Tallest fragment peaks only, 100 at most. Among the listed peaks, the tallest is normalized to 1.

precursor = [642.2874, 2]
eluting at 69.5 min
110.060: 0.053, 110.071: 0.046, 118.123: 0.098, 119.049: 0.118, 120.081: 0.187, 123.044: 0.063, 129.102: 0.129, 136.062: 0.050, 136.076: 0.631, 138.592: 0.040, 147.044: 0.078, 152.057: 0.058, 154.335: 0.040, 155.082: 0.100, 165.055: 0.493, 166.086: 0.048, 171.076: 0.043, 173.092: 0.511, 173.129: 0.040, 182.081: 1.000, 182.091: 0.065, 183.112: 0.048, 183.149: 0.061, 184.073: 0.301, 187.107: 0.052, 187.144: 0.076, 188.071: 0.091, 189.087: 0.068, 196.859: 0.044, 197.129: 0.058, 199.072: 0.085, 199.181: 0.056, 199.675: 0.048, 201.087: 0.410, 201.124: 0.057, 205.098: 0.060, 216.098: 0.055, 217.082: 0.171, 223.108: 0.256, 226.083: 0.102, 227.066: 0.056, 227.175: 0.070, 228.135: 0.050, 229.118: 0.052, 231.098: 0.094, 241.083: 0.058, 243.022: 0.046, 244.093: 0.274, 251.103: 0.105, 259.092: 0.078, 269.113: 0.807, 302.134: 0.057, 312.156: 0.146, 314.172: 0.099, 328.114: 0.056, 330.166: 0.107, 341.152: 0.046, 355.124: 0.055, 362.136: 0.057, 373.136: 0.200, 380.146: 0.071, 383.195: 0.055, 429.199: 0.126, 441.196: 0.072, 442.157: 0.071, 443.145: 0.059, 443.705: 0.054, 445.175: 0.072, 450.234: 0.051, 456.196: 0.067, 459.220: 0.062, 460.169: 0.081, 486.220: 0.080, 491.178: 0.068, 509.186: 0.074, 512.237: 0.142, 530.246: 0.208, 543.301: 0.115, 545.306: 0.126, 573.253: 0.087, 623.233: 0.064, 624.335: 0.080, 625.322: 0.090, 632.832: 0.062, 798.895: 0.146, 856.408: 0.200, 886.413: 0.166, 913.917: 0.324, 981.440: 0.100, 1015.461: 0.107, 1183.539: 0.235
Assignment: AELDTLNEESY
Confidence in the match: 99%
Theoretical neutral mass: 1282.5565 Da
Precursor mass error: +2.9 ppm
Bonds covered: 7 of 10
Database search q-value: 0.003
Protein: 14-3-3 protein beta/alpha (YWHAB, P31946)
Location: 203-213
Species: Homo sapiens
Residues whose order the peaks leave open: A1-E2, L6-E8
Fragment assignments:
Imm-Y	136.076
a2	173.092
y1	182.081
b2	201.087
y2-H2O	251.103
y2	269.113
internal-LDT-H2O	312.156
b3	314.172
internal-LDT	330.166
internal-NEE-H2O	355.124
internal-NEE	373.136
y3-H2O	380.146
b4	429.199
internal-NEES	460.169
internal-LNEE	486.220
y4-H2O	509.186
b5-H2O	512.237
b5	530.246
y5-H2O	623.233
b6-H2O	625.322
b8	886.413
b9	1015.461

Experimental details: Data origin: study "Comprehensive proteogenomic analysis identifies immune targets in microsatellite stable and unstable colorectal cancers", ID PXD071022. Source species: Homo sapiens. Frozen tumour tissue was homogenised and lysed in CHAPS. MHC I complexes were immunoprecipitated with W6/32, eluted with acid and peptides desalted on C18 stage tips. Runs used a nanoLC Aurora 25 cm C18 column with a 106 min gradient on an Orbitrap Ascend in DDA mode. The sample: material: primary tumor tissue (sigmoid colon); clinical group: colon adenocarcinoma; extract: HLA class I peptides (W6/32 immunoprecipitation). Protease: none. Source instrument: Orbitrap Ascend.